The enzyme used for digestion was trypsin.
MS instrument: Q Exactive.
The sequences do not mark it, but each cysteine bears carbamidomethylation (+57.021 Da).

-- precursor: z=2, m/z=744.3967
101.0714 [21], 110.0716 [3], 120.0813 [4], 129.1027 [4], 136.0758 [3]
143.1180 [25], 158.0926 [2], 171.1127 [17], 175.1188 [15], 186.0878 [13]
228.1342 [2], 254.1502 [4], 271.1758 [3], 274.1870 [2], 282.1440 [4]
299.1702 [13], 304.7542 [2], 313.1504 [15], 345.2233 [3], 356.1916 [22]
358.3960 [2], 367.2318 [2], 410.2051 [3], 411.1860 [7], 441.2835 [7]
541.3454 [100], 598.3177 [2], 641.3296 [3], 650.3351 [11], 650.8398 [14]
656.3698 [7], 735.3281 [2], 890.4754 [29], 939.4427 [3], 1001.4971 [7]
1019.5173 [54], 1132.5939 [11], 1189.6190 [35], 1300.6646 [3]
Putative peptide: no peptide assigned
Measured neutral mass: 1486.779 Da